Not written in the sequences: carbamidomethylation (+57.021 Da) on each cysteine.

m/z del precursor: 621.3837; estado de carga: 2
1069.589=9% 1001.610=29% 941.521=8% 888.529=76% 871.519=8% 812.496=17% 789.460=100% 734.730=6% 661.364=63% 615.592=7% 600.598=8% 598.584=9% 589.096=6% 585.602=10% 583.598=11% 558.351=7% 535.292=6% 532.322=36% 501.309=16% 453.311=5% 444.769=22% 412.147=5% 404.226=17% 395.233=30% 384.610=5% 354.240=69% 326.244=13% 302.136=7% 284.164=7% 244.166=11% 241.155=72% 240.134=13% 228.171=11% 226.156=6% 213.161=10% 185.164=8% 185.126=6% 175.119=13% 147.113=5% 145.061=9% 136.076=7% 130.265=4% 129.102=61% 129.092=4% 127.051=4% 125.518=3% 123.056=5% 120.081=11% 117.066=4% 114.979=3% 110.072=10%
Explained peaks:
175.119,y1
213.161,a2
228.171,int. VK
241.155,b2
326.244,a3
354.240,b3
395.233,y7++
404.226,y4
444.769,y8++
453.311,b4
501.309,y9++
532.322,y5
661.364,y6
789.460,y7
888.529,y8
1001.610,y9
Proposed peptide: (+27.99)-VILVKEKATGR
Probability: 90%
Mods: formylation on the N-terminus | Chemical formula: C55H100N16O16 | Backbone bonds with an ion: 7 of 10 | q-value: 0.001 | Measured neutral mass: 1240.753 Da | Residues whose order the peaks leave open: V1-I2, A8-G10

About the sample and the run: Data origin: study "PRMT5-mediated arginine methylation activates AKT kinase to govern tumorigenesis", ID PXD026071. Sample species: Homo sapiens. The sample: strain: HEK293T; material: cells; genotype: HA-AKT1 overexpression; time: 48 h post transfection; extract: HA immunoprecipitation, AKT1 gel band. Peptides were generated by digestion with trypsin. Instrument = Orbitrap Fusion Lumos; fragmentation = HCD.